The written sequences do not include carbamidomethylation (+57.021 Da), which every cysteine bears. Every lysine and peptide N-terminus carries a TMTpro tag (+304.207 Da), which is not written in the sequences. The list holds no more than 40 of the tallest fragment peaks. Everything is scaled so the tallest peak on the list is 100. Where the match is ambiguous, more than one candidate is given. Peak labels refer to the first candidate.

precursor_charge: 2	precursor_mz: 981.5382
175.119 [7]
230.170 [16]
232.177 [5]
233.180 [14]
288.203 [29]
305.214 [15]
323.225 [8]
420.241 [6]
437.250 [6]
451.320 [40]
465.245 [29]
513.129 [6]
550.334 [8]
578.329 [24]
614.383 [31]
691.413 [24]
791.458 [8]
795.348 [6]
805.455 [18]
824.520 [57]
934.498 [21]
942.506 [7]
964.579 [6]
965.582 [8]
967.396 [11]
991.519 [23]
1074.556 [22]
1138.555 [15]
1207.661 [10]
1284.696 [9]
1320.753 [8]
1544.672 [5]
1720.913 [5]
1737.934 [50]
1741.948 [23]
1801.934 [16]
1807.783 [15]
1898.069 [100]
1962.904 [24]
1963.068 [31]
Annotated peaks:
m/z 305.21: whole tag
m/z 437.25: a(1)
m/z 451.32: y(1)
m/z 465.25: b(1)
m/z 550.33: a(2)
m/z 578.33: b(2)
m/z 614.38: y(2)
m/z 691.41: b(3)
m/z 805.46: b(4)
m/z 824.52: y(4)
m/z 934.50: b(5)
m/z 964.58: y(6)-CH4SO
m/z 991.52: b(6)
m/z 1074.56: b(7)-CH4SO
m/z 1138.56: b(7)
m/z 1207.66: y(8)-CH4SO
m/z 1284.70: b(9)-CH4SO
m/z 1320.75: y(9)-CH4SO
Leading candidate: CILNEGM(+15.99)PIYK, 0.99
Mods: oxidation on M7
Theoretical neutral mass: 1961.0611 Da
Precursor mass error: +0.4 ppm
Matched intensity: 48%
Bonds covered: 9 of 10
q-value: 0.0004
Order not fixed by the main ion series: P8-I9

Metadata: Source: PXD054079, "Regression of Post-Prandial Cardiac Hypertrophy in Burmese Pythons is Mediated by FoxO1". The sample comes from Python bivittatus. Recorded for this sample: material: heart ventricle tissue; mixed: pooled feeding timepoints (TMT multiplex). Digestion protease: trypsin. MS instrument: Q Exactive HF-X. Where isotope peaks gave a fragment's charge, it was converted to its singly charged m/z.